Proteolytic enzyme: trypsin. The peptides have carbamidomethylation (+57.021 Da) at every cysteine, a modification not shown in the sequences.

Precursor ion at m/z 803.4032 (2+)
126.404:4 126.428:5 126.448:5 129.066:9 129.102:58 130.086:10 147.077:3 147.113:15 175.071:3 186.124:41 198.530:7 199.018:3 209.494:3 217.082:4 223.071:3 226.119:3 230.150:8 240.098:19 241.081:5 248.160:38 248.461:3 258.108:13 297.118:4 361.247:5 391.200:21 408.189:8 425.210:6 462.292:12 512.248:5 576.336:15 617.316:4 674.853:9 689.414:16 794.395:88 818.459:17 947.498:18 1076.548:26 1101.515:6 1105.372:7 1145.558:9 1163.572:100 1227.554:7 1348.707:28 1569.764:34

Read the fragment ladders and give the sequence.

Precursor m/z 803.4032 at 2+ works out to 1604.792 Da neutral mass.

y ladder, read from the C-terminal end, beginning with water plus a proton (19.018):
y1 147.113: +128.095 = K
y2 248.160: +101.047 = T
y3 361.247: +113.087 = L/I
y4 462.292: +101.045 = T
y5 576.336: +114.044 = N
y6 689.414: +113.078 = L/I
y7 818.459: +129.045 = E
y8 947.498: +129.039 = E
y9 1076.548: +129.050 = E
y10 1163.572: +87.024 = S
y12 1348.707: +185.135 = perhaps G + K (order unknown)
Mass difference, last y ion to MH+: 257.09 = perhaps C(+57.02) + P, or E + Q (order unknown)

Putting the steps together: [257.09][185.135]SEEELNTLTK. This is not a full sequence. L is written for L/I.

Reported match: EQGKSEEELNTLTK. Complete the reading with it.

Gap 257.09 -> EQ (257.101)
Gap 185.135 -> GK (185.116)
The whole peptide comes to 1604.789 Da, against 1604.792 measured.

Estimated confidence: 99%
Ion assignments: y1-H2O = 129.10; y1-NH3 = 130.09; y1 = 147.11; internal-GK = 186.12; internal-SE = 217.08; y2-H2O = 230.15; b2-H2O = 240.10; b2-NH3 = 241.08; y2 = 248.16; b2 = 258.11; b3-H2O = 297.12; y3 = 361.25; b4-H2O = 425.21; y4 = 462.29; b5-H2O = 512.25; y5 = 576.34; y12 2+ = 674.85; y6 = 689.41; prec-H2O 2+ = 794.40; y7 = 818.46; y8 = 947.50; y9 = 1076.55; y10-H2O = 1145.56; y10 = 1163.57; b11-H2O = 1227.55; y12 = 1348.71